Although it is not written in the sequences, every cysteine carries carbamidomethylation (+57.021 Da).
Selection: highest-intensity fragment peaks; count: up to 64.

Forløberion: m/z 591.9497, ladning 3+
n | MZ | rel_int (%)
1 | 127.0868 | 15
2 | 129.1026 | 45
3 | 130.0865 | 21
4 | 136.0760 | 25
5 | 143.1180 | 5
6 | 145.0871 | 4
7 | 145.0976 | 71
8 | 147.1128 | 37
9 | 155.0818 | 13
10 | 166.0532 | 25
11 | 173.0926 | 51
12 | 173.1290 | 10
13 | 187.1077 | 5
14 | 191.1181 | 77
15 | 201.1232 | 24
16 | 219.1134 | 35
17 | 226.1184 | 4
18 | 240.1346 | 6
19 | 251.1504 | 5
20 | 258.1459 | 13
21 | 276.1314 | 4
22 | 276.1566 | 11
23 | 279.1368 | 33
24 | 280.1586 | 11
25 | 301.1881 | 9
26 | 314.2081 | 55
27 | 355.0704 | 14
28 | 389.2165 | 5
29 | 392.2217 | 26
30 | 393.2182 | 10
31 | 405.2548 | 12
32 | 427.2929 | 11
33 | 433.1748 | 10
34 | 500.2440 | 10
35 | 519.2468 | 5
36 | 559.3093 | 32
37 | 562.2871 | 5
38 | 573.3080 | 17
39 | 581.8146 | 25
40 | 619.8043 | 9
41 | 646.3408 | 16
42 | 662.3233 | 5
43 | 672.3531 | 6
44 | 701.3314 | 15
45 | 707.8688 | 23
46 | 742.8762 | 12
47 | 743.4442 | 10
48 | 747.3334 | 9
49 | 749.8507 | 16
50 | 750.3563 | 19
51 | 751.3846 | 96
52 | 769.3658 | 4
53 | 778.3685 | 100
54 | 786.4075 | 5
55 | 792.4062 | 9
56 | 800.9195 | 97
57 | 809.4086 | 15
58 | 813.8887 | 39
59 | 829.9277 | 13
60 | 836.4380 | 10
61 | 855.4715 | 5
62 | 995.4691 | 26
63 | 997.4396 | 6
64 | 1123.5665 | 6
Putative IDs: {"FAGPYDKGEYSPSVQ[+0.9840]K": "99%"}
Elemental formula: C81H116N18O27; Monoisotopic mass: 1772.8257 Da; Mass error: +0.9 ppm; Bonds covered: 12 of 15; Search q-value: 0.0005; Protein match: Uricase (Uox, P25688); Residues: 221-236; Precursor neutral mass: 1772.827 Da; Order not fixed by the main ion series: G8-E9, P12-V14
Ion assignments: 129.10 (y1-H2O+), 130.09 (y1-NH3+), 136.08 (immonium Y), 147.11 (y1+), 191.12 (a2+), 219.11 (b2+), 226.12 (internal-AGP), 258.15 (y2-H2O+), 276.13 (b3+), 276.16 (y2+), 280.16 (y5++), 433.17 (internal-GPYD), 500.24 (y13+++), 519.25 (y14+++), 559.31 (y5+), 562.29 (y10++), 619.80 (y11++), 646.34 (y6+), 701.33 (y12++), 749.85 (b14++), 750.36 (b14++ isotope), 769.37 (y14-H2O++), 778.37 (y14++), 809.41 (y7+), 813.89 (y15++), 995.47 (y9+), 1123.57 (y10+)

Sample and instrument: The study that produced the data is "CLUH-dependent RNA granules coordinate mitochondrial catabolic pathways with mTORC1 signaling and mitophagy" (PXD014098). Biological source: Mus musculus. The protease used was trypsin. Acquired on Q Exactive with HCD.